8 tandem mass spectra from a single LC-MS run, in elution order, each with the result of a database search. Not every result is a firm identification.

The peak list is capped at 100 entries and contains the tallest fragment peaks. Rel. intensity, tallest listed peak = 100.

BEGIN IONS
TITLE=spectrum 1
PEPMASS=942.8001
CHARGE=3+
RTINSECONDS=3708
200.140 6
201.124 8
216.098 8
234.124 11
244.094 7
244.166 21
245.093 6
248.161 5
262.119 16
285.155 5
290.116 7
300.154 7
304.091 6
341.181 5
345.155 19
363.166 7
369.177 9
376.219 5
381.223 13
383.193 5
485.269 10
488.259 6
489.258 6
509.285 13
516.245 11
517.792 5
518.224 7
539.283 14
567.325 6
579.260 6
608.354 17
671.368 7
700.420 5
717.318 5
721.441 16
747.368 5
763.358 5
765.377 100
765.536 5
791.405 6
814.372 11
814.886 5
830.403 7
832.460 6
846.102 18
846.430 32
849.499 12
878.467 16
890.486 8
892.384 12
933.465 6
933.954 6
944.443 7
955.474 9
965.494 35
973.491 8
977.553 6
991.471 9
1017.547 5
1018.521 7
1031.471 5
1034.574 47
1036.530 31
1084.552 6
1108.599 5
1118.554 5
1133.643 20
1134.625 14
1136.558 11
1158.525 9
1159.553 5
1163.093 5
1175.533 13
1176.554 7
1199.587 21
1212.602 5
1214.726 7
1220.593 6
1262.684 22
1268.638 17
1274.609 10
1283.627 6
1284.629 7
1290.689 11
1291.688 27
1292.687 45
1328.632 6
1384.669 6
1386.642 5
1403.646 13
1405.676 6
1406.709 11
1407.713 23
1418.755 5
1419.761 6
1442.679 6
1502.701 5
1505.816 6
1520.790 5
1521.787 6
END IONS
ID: TGMPN(+0.98)GVFSNLNSSGVEVGQQLVQHPK at M+1 (moderate, 70%); or TGMPNGVFSN(+0.98)LNSSGVEVGQQLVQHPK at M+1 (very low, 10%); or TGMPNGVFSNLN(+0.98)SSGVEVGQQLVQHPK at M+1 (very low, 10%)
Assigned peaks (best match): 244.166 = y2, 262.119 = a3, 285.155 = internal VGQ, 290.116 = b3, 369.177 = internal PN(+0.98)GV, 381.223 = y3, 509.285 = y4, 516.245 = internal PN(+0.98)GVF, 517.792 = y9++, 567.325 = y10++, 608.354 = y5, 721.441 = y6, 832.460 = y7-NH3, 846.102 = y24+++, 846.430 = y24+++ isotope, 849.499 = y7, 892.384 = b9, 977.553 = y8, 1017.547 = y9-NH3, 1034.574 = y9, 1084.552 = y20++, 1133.643 = y10, 1262.684 = y11, 1268.638 = y24++, 1418.755 = y13, 1419.761 = y13 isotope, 1505.816 = y14

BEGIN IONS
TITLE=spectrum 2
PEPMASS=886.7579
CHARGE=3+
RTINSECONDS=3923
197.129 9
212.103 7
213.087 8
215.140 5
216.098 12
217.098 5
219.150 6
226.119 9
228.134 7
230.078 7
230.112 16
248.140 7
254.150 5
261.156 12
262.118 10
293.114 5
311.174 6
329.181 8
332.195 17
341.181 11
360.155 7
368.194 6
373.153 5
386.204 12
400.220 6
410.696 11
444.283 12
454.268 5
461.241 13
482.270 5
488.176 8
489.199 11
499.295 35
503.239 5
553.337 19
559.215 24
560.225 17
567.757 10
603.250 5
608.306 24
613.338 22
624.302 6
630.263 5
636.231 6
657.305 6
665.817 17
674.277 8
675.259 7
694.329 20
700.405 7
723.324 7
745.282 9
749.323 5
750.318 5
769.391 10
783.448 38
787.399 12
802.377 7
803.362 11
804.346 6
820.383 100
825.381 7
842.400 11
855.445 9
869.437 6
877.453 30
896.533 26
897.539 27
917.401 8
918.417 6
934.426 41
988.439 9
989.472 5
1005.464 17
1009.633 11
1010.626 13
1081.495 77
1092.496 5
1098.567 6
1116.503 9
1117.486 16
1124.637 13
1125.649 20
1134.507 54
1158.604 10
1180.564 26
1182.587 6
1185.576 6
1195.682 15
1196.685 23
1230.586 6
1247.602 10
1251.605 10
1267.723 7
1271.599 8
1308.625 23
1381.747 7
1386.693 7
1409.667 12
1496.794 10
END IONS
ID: VASQINDNYEITGAVFNPDFEANK at M+2 (very high, 99%)
Mods: none
Intensity explained: 53%
Assigned peaks: 197.129 = internal IT-H2O, 212.103 = internal NP, 213.087 = internal PD, 215.140 = internal IT, 216.098 = internal SQ, 228.134 = internal IN, 230.078 = internal ND, 230.112 = internal TGA, 261.156 = y2, 262.118 = internal FN, 293.114 = internal YE, 311.174 = internal SQI-H2O, 329.181 = internal SQI, 332.195 = y3, 360.155 = internal PDF, 368.194 = b4-H2O, 386.204 = b4, 400.220 = internal ASQI, 410.696 = y7++, 461.241 = y4, 489.199 = internal PDFE, 608.306 = y5, 613.338 = b6, 674.277 = internal PDFEAN, 723.324 = y6, 802.377 = y7-H2O, 803.362 = y7-NH3, 820.383 = y7, 825.381 = b8-NH3, 842.400 = b8, 917.401 = y8-NH3, 934.426 = y8, 988.439 = b9-NH3, 1005.464 = b9, 1081.495 = y9, 1116.503 = b10-H2O, 1117.486 = b10-NH3, 1134.507 = b10, 1180.564 = y10, 1247.602 = b11, 1251.605 = y11, 1308.625 = y12, 1409.667 = y13

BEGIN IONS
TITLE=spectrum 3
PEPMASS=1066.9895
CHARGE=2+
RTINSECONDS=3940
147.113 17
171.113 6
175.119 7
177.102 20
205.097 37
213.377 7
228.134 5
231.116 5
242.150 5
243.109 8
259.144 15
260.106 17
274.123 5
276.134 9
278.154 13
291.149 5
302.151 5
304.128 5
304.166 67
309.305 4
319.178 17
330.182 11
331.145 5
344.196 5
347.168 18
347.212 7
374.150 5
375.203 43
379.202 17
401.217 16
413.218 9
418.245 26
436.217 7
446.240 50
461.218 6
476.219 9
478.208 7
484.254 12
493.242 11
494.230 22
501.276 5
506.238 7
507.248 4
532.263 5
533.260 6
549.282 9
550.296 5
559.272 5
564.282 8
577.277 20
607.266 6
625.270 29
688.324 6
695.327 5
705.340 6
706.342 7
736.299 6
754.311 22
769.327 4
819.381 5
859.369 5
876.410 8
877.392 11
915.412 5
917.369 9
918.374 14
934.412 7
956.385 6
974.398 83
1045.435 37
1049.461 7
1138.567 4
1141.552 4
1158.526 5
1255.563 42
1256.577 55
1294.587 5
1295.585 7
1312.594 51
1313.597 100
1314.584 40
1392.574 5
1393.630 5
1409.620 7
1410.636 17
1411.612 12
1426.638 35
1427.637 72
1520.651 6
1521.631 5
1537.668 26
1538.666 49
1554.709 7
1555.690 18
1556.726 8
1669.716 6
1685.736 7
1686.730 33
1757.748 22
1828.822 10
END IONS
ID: GFVAAMQNGPLAGYEMDTMK at M+2 (high, 85%); or GFVAAMQN(+0.98)GPLAGYEMDTMK at M+1 (very low, 15%)
Deamidation and a 13C precursor both add about 1 Da.
Mods: none
Intensity explained: 72%
Assigned peaks (best match): 147.113 = y1, 171.113 = internal VA, 177.102 = a2, 205.097 = b2, 242.150 = internal VAA, 243.109 = internal QN, 260.106 = internal MQ, 274.123 = internal AAM, 278.154 = y2, 304.166 = b3, 331.145 = internal AMQ, 374.150 = internal MQN, 375.203 = b4, 379.202 = y3, 418.245 = a5, 446.240 = b5, 476.219 = y4-H2O, 494.230 = y4, 549.282 = a6, 559.272 = b6-H2O, 577.277 = b6, 625.270 = y5, 705.340 = b7, 706.342 = b7 isotope, 736.299 = y6-H2O, 754.311 = y6, 819.381 = b8, 859.369 = b9-NH3, 876.410 = b9, 917.369 = y7, 918.374 = y7 isotope, 956.385 = y8-H2O, 974.398 = y8, 1045.435 = y9, 1158.526 = y10, 1255.563 = y11, 1256.577 = y11 isotope, 1294.587 = y12-H2O, 1295.585 = y12-H2O isotope, 1312.594 = y12, 1313.597 = y12 isotope, 1409.620 = y13-NH3, 1426.638 = y13, 1427.637 = y13 isotope, 1537.668 = y14-NH3, 1538.666 = y14-NH3 isotope, 1554.709 = y14, 1685.736 = y15, 1686.730 = y15 isotope

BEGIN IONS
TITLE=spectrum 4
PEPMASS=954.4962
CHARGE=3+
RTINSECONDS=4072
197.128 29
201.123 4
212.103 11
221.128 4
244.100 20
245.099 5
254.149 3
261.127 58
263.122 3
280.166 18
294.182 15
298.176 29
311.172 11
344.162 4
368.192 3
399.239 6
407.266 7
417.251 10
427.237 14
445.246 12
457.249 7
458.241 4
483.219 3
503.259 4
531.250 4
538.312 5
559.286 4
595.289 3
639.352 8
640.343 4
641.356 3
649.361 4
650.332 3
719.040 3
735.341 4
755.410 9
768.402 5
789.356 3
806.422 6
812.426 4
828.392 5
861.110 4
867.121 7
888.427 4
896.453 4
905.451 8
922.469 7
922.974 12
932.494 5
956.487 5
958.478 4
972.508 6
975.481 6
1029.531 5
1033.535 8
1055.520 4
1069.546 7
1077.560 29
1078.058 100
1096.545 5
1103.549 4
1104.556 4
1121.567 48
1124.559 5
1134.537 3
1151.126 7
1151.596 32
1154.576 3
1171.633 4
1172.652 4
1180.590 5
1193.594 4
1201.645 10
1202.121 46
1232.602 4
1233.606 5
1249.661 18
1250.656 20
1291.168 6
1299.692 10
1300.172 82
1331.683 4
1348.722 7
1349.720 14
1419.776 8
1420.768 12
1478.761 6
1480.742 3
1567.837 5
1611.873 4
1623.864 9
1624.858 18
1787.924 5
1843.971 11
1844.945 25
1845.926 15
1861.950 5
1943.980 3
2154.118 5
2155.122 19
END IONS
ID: IM(+15.99)PVTFPN(+0.98)VGYGFAVKPQQETMLFK at M+2 (high, 85%)
Mods: oxidation on M2 and deamidation on N8
Intensity explained: 68%
Assigned peaks: 197.128 = b2-CH4SO, 201.123 = internal VT, 245.099 = internal M(+15.99)P, 261.127 = b2, 280.166 = internal PVT-H2O, 294.182 = y2, 298.176 = internal PVT, 311.172 = y5-H2O++, 344.162 = internal M(+15.99)PV, 407.266 = y3, 445.246 = internal PVTF, 457.249 = b4, 483.219 = internal PQQE, 538.312 = y4, 639.352 = y5, 768.402 = y6, 812.426 = y14++, 867.121 = y23+++, 896.453 = y7, 922.469 = y16++, 922.974 = y16++ isotope, 932.494 = precursor-CH4SO+++, 1029.531 = y18++, 1055.520 = b10-H2O, 1069.546 = y19-NH3++, 1078.058 = y19++, 1103.549 = y9-H2O, 1104.556 = y9-NH3, 1121.567 = y9, 1151.596 = y20++, 1193.594 = y21-NH3++, 1202.121 = y21++, 1249.661 = y10, 1250.656 = y10 isotope, 1291.168 = y23-H2O++, 1300.172 = y23++, 1331.683 = y11-NH3, 1348.722 = y11, 1349.720 = y11 isotope, 1419.776 = y12, 1420.768 = y12 isotope, 1623.864 = y14, 1624.858 = y14 isotope, 1843.971 = y16, 2155.122 = y19

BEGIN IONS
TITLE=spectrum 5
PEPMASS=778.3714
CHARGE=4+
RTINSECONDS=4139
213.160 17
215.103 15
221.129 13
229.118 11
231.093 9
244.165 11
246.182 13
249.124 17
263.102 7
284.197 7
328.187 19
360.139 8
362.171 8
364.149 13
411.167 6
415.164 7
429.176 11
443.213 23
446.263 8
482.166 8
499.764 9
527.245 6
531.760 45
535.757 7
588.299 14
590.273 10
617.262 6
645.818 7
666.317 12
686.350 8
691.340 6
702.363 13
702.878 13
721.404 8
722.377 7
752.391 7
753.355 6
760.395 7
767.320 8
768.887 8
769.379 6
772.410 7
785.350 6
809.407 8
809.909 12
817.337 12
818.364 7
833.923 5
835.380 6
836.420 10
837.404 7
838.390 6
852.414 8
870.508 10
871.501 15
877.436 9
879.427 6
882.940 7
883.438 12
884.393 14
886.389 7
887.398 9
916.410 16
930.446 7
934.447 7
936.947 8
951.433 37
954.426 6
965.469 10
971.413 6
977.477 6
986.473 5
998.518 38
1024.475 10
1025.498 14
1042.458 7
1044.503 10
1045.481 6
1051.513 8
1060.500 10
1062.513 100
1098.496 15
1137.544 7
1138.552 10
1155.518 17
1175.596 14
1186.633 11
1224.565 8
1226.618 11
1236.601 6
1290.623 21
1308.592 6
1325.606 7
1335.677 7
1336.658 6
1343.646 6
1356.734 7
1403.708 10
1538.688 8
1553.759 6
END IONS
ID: AIVWHDDNFGSTFDVIDIPEDM(+15.99)KAEVK at M+3 (very high, 99%)
Mods: oxidation on M22
Intensity explained: 47%
Assigned peaks: 246.182 = y2, 284.197 = b3, 328.187 = internal DVI, 362.171 = internal FDV, 364.149 = internal TFD, 443.213 = internal DVID, 446.263 = y4, 482.166 = internal HDDN, 499.764 = y9-CH4SO++, 531.760 = y9++, 588.299 = y10++, 617.262 = internal PEDM(+15.99)K, 645.818 = y11++, 702.363 = y12++, 809.407 = y14++, 809.909 = y14++ isotope, 836.420 = y7, 882.940 = y15++, 883.438 = y15++ isotope, 951.433 = b8, 965.469 = y8, 998.518 = y9-CH4SO, 1044.503 = y9-H2O, 1045.481 = y9-NH3, 1062.513 = y9, 1098.496 = b9, 1155.518 = b10, 1175.596 = y10, 1290.623 = y11, 1325.606 = b12-H2O, 1403.708 = y12

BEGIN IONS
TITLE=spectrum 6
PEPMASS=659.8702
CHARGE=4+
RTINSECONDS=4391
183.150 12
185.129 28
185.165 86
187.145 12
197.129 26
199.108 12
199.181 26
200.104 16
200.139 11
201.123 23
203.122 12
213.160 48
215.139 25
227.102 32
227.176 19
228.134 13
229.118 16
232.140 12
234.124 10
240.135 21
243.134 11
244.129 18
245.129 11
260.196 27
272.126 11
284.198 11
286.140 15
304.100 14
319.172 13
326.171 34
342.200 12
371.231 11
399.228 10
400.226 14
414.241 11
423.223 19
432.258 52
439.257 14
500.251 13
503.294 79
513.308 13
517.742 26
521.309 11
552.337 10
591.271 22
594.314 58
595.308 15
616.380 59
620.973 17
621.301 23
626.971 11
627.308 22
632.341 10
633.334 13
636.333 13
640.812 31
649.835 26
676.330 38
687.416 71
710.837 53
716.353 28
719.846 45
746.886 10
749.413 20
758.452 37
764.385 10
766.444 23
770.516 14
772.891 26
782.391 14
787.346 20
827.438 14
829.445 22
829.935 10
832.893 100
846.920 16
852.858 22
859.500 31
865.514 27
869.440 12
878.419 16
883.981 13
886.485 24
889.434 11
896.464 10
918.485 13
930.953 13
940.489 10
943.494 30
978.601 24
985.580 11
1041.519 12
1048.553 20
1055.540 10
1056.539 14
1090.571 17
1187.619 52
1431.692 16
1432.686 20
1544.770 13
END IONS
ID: VLAQKPEVLLLDEPFGHIDNFLK at M+1 (very high, 99%)
Mods: none
Intensity explained: 36%
Assigned peaks: 185.165 = a2, 213.160 = b2, 260.196 = y2, 284.198 = b3, 326.171 = internal PEV, 342.200 = internal EVL, 439.257 = internal PEVL, 503.294 = y4-H2O, 521.309 = y4, 552.337 = internal PEVLL, 594.314 = y10++, 636.333 = y5, 649.835 = y11-H2O++, 716.353 = y12++, 749.413 = y6, 764.385 = y13-NH3++, 766.444 = b7, 772.891 = y13++, 829.445 = y14++, 865.514 = b8, 869.440 = y7-NH3, 886.485 = y7, 943.494 = y8, 978.601 = b9, 1048.553 = y18++, 1090.571 = y9, 1187.619 = y10, 1431.692 = y12, 1432.686 = y12 isotope, 1544.770 = y13

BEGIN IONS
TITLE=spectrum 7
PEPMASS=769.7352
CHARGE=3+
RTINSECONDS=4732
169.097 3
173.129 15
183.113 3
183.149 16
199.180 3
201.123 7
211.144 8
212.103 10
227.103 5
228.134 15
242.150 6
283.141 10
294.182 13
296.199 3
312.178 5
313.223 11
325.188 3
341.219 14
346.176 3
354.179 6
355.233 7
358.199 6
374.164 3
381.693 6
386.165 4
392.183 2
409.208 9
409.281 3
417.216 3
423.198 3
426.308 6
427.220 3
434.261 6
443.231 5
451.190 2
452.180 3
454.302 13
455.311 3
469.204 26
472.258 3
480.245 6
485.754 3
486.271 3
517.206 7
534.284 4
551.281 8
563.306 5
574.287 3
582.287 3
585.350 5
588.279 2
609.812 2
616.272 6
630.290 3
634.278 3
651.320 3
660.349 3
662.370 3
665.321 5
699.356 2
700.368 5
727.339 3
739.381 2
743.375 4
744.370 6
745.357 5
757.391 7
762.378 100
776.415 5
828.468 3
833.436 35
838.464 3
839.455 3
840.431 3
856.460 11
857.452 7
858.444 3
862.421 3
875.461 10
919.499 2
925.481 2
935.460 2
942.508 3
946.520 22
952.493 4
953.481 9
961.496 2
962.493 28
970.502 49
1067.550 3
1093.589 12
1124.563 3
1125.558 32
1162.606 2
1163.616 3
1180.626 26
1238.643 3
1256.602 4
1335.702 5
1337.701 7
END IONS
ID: VGALIMDGVNPLYSLPNAADFK at M+2 (very high, 99%)
Mods: none
Intensity explained: 67%
Assigned peaks: 173.129 = internal SL-CO, 183.113 = internal SL-H2O, 183.149 = internal PL-CO, 201.123 = internal SL, 211.144 = internal PL, 212.103 = internal NP, 228.134 = b3, 242.150 = internal GAL, 283.141 = internal PNA, 294.182 = y2, 313.223 = a4, 325.188 = internal NPL, 341.219 = b4, 354.179 = internal PNAA, 355.233 = internal GALI, 381.693 = y7++, 386.165 = internal DGVN, 392.183 = y3-NH3, 409.208 = y3, 426.308 = a5, 454.302 = b5, 469.204 = internal PNAAD, 480.245 = y4, 551.281 = y5, 616.272 = internal PNAADF, 665.321 = y6, 700.368 = b7, 739.381 = b8-H2O, 744.370 = y7-H2O, 745.357 = y7-NH3, 757.391 = b8, 762.378 = y7, 828.468 = a9, 856.460 = b9, 857.452 = y8-H2O, 875.461 = y8, 942.508 = a10, 952.493 = b10-H2O, 953.481 = b10-NH3, 962.493 = y9, 970.502 = b10, 1067.550 = b11, 1125.558 = y10, 1163.616 = b12-NH3, 1238.643 = y11, 1335.702 = y12

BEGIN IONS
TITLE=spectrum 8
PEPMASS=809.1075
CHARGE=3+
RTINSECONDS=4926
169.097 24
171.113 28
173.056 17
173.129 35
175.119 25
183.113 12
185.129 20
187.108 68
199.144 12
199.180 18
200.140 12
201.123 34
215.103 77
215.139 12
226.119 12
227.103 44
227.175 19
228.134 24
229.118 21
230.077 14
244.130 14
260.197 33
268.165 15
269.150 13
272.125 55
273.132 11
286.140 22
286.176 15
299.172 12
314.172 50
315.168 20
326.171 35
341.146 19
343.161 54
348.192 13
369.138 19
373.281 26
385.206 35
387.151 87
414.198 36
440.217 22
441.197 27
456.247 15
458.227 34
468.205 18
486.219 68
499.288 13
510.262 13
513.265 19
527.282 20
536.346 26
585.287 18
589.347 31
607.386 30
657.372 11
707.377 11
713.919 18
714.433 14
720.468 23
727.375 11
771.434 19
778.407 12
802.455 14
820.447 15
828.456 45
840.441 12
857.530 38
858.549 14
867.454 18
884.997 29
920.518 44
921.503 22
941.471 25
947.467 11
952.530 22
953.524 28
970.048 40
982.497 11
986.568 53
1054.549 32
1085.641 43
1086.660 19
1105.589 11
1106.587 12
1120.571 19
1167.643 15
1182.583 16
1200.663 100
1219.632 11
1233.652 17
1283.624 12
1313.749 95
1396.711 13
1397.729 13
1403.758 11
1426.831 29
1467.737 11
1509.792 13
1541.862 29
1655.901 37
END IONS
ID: GDVDVVAINDLLDVEHLAYLLK at M+1 (very high, 99%)
Mods: none
Intensity explained: 64%
Assigned peaks: 171.113 = internal VA, 173.056 = b2, 185.129 = internal AI, 187.108 = internal DV-CO, 199.144 = internal VV, 199.180 = internal LL-CO, 200.140 = internal IN-CO, 201.123 = internal DL-CO, 215.103 = internal DV, 227.175 = internal LL, 228.134 = internal IN, 229.118 = internal DL, 230.077 = internal ND, 244.130 = a3, 260.197 = y2, 272.125 = b3, 299.172 = internal AIN, 314.172 = internal VDV, 343.161 = internal IND, 348.192 = internal LAY, 369.138 = b4-H2O, 373.281 = y3, 385.206 = internal DVVA, 387.151 = b4, 414.198 = internal AIND, 456.247 = internal INDL, 458.227 = a5, 468.205 = b5-H2O, 486.219 = b5, 536.346 = y4, 585.287 = b6, 607.386 = y5, 657.372 = y11++, 713.919 = y12++, 720.468 = y6, 771.434 = y13++, 828.456 = y14++, 857.530 = y7, 884.997 = y15++, 920.518 = y16++, 970.048 = y17++, 986.568 = y8, 1085.641 = y9, 1200.663 = y10, 1313.749 = y11, 1426.831 = y12, 1541.862 = y13, 1655.901 = y14

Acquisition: Species: Maribacter sp. MAR_2009_72. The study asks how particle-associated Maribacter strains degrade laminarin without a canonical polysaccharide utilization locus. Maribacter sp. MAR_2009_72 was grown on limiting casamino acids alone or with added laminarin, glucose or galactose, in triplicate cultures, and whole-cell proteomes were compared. Experimental condition: strain: MAR_2009_72 (DSM 29384); material: cells; medium: HaHa_100V with 0.3 g/L casamino acids; treatment: galactose; dose: 2 g/L; time: harvest at OD600 0.25. Proteins were proteolysed with trypsin. MS instrument: Q Exactive HF | fragmentation: HCD.